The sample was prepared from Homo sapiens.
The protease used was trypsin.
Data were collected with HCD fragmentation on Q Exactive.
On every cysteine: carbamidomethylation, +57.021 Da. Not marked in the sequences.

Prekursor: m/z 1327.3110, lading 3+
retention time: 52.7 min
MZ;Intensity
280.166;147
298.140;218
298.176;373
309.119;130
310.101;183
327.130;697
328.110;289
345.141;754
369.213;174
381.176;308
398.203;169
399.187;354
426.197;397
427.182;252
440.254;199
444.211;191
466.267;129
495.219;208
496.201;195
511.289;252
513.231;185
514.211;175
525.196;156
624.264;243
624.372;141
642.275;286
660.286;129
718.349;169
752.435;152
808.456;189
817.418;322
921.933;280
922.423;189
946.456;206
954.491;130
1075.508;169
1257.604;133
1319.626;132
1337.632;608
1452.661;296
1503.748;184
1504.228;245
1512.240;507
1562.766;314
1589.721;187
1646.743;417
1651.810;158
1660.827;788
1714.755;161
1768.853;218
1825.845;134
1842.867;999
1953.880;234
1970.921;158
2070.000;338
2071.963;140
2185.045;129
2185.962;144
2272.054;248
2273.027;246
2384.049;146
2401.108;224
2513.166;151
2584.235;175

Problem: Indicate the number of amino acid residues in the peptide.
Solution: Peptide length = 37 residues.

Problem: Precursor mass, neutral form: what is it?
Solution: That works out to 3978.911 Da: (m/z − 1.00728) × 3.

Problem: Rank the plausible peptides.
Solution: QDTVSEPVTPASLAALQSDVQPVGHDYVEEVRNDEGK
How sure: very strong

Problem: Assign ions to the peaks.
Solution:
m/z 718.35: y(6)
m/z 817.42: y(7)
m/z 946.46: y(8)
m/z 1075.51: y(9)
m/z 1337.63: y(11)
m/z 1452.66: y(12)
m/z 1589.72: y(13)
m/z 1646.74: y(14)
m/z 1842.87: y(16)
m/z 921.93: y(16)(2+)
m/z 1970.92: y(17)
m/z 2070.00: y(18)
m/z 2272.05: y(20)
m/z 2584.24: y(23)
m/z 1512.24: y(28)(2+)
m/z 1562.77: y(29)(2+)
m/z 1660.83: y(31)(2+)
m/z 1768.85: y(33)(2+)
m/z 345.14: b(3)
m/z 444.21: b(4)
m/z 660.29: b(6)
m/z 1319.63: y(11)-H2O
m/z 1825.85: y(16)-NH3
m/z 1651.81: y(31)-H2O(2+)
m/z 327.13: b(3)-H2O
m/z 426.20: b(4)-H2O
m/z 427.18: b(4)-NH3
m/z 513.23: b(5)-H2O
m/z 514.21: b(5)-NH3
m/z 642.28: b(6)-H2O
m/z 280.17: int PVT-H2O
m/z 298.18: int PVT
m/z 369.21: int VTPA
m/z 440.25: int PASLA
m/z 466.27: int PVTPA
m/z 511.29: int PASLAA

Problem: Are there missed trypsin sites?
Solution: It contains 1, located after R32.

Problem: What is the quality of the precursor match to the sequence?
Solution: The calculated m/z is 1327.3100, so the error is +0.7 ppm.

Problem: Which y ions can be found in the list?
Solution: y6, y7, y8, y9, y11, y12, y13, y14, y16, y17, y18, y20, y23, y28, y29, y31 and y33.

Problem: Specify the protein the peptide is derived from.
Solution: Zinc finger RNA-binding protein (ZFR, Q96KR1), residues 542 to 578.